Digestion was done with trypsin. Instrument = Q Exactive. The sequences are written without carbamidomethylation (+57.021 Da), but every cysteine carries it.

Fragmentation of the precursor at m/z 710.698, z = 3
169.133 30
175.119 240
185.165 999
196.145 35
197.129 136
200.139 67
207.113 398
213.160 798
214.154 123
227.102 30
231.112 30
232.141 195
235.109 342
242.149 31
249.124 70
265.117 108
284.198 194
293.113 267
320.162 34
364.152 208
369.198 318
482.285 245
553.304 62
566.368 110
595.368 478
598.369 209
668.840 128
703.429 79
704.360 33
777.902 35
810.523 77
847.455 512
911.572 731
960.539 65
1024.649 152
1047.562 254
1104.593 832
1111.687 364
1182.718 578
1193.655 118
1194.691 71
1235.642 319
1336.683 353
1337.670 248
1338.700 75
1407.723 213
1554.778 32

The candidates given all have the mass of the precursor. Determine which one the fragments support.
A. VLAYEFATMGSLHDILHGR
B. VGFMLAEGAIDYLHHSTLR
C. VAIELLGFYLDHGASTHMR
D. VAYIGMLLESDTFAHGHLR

A
Per candidate, the matched b and y ions number 18 for A, 1 for B, 2 for C and 2 for D.

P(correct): 99%
Ions assigned:
a2	185.165
y10	1104.593
b2	213.160
y7	847.455
y5	595.368
int. AY-CO	207.113
y12	1336.683
int. AY	235.109
y11	1235.642
y3	369.198
int. YE	293.113
y9	1047.562
y4	482.285
y1	175.119
y13	1407.723
int. AYE	364.152
y2	232.141
b3	284.198
y12 2+	668.840
int. YE-CO	265.117
y8	960.539
y14 2+	777.902
int. FAT	320.162
y13 2+	704.360
y14	1554.778